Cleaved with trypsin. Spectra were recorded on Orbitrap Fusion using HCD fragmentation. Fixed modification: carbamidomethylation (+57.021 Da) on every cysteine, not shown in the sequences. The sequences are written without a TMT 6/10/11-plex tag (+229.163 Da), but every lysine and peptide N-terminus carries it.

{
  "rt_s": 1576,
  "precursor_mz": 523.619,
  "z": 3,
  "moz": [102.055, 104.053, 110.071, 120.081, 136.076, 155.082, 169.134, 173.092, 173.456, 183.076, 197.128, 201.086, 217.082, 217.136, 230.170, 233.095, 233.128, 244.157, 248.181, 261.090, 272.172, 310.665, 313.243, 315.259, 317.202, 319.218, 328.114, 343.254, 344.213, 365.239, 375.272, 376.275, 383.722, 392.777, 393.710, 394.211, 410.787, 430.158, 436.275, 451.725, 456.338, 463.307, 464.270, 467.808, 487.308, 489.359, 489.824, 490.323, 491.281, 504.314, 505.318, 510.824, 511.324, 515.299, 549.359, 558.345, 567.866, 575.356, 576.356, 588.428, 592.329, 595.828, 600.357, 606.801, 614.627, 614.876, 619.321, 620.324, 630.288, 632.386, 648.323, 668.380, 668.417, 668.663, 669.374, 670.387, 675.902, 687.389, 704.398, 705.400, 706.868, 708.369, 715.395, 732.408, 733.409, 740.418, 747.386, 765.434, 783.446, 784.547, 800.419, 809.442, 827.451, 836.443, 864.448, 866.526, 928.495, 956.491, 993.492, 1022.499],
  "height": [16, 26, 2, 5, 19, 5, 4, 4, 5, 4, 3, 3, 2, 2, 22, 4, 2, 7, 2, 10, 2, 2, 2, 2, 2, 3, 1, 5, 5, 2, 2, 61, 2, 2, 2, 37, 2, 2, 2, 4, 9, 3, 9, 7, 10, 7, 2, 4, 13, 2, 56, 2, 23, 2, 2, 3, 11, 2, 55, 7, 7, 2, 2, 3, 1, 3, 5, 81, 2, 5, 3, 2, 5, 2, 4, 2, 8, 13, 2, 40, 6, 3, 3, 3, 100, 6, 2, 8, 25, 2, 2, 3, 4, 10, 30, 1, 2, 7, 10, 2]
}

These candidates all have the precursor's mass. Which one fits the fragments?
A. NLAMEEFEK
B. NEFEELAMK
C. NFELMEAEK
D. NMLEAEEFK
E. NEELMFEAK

Answer: C (NFELMEAEK). b and y ions matched in the spectrum: 3 for A, 3 for B, 11 for C, 2 for D and 5 for E.

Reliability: almost certain
Fragment ions: immonium E at 102.055 | immonium M at 104.053 | immonium F at 120.081 | int. EA-CO at 173.092 | int. EA-H2O at 183.076 | int. EA at 201.086 | whole tag at 230.170 | int. ME-CO at 233.095 | y2-H2O²⁺ at 244.157 | int. ME at 261.090 | b1 at 344.213 | y1 at 376.275 | y2-H2O at 487.308 | b2 at 491.281 | y2 at 505.318 | y3-H2O at 558.345 | y3 at 576.356 | a3 at 592.329 | b3 at 620.324 | y4-H2O at 687.389 | y4 at 705.400 | b4-H2O at 715.395 | b4 at 733.409 | y5 at 836.443 | b5 at 864.448 | b6 at 993.492